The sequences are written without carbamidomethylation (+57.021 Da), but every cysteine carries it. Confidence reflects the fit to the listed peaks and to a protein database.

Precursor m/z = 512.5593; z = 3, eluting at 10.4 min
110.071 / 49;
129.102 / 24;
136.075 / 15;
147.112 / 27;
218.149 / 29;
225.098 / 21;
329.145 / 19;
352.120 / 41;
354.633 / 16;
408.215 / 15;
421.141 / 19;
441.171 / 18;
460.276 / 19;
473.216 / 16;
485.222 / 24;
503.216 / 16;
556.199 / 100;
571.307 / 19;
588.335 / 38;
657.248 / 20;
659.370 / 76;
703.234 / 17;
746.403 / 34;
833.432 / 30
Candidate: HSDTDM[+15.9949]SSAQEIAK (moderate); HSDTDM[+15.9949]SSAQELAK (very weak)
The sequence fits with Ile and with Leu.
Precursor neutral mass: 1534.656 Da
Peak identities (best match):
m/z 110.07: imm. H
m/z 129.10: y1-H2O
m/z 147.11: y1
m/z 218.15: y2
m/z 225.10: b2
m/z 329.15: internal AQE
m/z 352.12: b6++
m/z 408.22: y8-H2O++
m/z 441.17: b4
m/z 460.28: y4
m/z 556.20: b5
m/z 571.31: y5-NH3
m/z 588.34: y5
m/z 659.37: y6
m/z 703.23: b6
m/z 746.40: y7
m/z 833.43: y8

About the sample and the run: Proteins briefly run into SDS-PAGE, excised as a single band, trypsin-digested; peptides analysed by LC-MS/MS on an Orbitrap Astral. Sample details: material: biological traces on historical clothing; extract: SDS-PAGE single band, trypsin digest. Protease for the digest: trypsin. Spectrometer: Orbitrap Astral.